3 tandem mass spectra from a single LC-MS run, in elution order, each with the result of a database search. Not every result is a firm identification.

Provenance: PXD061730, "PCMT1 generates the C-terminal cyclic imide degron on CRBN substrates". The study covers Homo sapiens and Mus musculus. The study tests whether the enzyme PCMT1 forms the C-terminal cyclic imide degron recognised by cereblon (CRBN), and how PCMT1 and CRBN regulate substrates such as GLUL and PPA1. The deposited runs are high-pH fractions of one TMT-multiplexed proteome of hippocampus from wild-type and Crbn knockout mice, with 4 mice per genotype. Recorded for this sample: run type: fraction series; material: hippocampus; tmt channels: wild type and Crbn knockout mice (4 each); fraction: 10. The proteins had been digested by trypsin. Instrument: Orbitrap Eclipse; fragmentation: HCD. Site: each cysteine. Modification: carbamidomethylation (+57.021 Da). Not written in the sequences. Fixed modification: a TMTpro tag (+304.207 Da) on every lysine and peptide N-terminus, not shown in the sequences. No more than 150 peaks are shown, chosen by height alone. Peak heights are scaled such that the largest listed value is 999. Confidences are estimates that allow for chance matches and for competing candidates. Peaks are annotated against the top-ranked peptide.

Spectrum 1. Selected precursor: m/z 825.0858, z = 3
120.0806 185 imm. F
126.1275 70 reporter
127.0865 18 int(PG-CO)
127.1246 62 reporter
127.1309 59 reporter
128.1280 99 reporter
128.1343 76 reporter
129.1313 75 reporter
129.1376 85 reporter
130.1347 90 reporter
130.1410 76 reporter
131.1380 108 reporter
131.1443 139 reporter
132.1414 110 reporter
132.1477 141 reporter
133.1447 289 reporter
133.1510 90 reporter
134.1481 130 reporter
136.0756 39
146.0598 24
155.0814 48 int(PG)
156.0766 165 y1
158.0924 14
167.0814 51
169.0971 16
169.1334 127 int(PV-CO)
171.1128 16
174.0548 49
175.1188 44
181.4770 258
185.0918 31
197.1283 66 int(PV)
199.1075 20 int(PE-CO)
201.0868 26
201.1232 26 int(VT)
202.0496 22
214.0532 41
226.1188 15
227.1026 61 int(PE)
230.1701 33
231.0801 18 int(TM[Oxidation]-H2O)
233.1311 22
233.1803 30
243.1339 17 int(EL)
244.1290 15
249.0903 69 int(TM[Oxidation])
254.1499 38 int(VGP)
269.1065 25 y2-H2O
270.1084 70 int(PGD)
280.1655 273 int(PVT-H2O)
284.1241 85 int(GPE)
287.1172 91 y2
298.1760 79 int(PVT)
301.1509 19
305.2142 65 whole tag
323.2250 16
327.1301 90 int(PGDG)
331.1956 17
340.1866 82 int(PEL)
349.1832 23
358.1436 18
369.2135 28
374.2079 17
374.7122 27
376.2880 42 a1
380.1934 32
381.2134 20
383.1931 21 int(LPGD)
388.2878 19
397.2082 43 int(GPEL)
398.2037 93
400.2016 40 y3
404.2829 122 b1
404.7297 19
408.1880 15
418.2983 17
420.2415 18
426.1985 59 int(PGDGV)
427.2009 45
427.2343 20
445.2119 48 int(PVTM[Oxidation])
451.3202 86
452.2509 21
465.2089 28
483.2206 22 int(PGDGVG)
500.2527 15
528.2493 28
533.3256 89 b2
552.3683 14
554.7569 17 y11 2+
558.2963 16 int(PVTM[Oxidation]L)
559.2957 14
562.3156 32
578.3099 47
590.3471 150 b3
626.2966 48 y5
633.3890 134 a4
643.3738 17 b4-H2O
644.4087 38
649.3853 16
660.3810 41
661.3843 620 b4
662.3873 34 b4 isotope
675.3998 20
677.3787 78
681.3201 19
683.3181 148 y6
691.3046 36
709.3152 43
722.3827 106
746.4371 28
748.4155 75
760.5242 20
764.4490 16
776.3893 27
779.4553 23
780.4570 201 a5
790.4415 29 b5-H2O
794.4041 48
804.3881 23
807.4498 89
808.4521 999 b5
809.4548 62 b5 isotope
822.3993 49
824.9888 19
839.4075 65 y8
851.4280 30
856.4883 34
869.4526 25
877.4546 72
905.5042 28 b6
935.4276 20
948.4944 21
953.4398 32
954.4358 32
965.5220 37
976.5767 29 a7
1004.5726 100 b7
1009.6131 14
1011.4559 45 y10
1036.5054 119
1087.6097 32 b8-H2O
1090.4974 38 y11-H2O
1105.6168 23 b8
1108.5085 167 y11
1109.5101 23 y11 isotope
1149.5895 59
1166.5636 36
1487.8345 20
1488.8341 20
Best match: VEGAFPVTM[Oxidation]LPGDGVGPELMH - secure, 99%
Error: +0.1 ppm
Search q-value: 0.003
Species: Mus musculus
Order taken from the database: M9-L10, G12-D13, G14-V15, P17-E18

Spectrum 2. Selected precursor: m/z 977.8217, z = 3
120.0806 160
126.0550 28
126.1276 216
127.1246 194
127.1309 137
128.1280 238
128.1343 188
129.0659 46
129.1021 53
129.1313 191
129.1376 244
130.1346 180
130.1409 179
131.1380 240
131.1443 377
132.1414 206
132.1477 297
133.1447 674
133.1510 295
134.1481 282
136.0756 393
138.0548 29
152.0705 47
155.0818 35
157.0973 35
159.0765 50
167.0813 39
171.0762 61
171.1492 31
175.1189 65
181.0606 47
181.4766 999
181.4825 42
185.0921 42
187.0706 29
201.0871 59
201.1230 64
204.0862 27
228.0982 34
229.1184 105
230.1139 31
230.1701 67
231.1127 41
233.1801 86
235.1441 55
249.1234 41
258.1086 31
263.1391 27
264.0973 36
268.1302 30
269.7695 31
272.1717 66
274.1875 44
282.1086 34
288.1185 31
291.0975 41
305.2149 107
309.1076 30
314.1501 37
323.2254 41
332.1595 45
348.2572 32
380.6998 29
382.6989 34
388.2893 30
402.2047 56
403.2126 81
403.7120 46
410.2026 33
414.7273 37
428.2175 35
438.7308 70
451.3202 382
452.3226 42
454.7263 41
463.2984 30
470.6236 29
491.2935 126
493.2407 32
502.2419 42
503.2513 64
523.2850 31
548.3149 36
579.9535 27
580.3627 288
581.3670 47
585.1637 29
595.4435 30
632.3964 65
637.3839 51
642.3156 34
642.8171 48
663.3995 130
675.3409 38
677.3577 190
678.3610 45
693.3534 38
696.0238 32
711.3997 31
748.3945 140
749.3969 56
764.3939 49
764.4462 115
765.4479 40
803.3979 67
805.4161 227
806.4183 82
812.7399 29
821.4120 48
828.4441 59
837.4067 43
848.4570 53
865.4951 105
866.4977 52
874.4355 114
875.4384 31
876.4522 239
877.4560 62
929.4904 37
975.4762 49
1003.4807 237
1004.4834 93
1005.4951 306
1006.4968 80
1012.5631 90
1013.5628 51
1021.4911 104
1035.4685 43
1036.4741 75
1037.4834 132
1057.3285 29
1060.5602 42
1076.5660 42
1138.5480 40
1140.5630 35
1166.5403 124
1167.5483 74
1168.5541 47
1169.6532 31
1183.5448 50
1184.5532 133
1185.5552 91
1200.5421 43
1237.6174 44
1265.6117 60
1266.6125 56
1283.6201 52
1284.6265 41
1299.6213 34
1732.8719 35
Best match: unknown

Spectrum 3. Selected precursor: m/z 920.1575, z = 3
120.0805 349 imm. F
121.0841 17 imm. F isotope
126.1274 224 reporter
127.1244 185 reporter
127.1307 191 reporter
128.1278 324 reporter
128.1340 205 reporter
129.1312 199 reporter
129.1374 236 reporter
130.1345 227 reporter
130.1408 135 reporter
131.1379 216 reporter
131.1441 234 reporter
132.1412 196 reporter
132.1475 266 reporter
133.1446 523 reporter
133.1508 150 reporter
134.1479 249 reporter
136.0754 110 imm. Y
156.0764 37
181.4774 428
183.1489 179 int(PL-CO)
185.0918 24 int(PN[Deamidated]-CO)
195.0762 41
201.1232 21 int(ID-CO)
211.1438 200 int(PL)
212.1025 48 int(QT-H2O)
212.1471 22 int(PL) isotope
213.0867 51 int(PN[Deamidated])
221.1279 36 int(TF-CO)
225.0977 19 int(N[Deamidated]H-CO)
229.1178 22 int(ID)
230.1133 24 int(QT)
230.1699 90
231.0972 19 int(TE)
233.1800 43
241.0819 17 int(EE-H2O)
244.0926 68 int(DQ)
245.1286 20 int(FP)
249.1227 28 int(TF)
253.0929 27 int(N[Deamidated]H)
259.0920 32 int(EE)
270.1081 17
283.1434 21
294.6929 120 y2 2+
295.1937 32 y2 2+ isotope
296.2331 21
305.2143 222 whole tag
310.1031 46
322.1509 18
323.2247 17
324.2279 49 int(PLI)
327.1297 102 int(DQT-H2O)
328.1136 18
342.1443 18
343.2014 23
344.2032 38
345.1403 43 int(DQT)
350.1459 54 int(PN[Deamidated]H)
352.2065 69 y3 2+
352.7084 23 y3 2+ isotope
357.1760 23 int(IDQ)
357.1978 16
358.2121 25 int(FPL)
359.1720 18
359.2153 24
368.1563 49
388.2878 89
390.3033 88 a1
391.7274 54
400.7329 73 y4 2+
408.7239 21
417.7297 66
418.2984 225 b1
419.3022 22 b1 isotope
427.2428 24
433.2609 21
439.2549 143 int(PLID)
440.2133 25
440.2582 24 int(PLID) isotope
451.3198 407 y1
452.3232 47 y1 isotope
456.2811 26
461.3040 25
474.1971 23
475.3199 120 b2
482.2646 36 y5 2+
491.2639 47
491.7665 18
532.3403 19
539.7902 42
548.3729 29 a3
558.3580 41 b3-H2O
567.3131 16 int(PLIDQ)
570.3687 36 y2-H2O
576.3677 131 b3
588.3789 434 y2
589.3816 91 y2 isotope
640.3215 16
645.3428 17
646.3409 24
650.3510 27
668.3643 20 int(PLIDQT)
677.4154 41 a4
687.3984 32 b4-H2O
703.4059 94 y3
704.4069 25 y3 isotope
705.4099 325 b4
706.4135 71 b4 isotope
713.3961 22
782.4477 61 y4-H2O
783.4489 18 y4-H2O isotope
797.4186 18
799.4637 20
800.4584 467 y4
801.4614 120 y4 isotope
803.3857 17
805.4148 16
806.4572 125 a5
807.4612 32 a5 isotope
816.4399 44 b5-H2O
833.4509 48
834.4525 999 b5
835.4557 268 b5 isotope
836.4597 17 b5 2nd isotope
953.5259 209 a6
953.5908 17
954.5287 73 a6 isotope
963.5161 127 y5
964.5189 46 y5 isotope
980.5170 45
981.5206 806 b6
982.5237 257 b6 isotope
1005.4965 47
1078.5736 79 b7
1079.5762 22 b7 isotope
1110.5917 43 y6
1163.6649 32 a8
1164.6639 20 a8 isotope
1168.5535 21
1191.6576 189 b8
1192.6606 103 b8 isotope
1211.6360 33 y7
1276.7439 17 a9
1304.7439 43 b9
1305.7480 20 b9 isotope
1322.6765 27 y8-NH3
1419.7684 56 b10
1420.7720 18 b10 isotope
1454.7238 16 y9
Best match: LGTEEFPLIDQTFYPN[Deamidated]HK - secure, 99%
Error: -0.1 ppm
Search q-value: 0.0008
Order taken from the database: none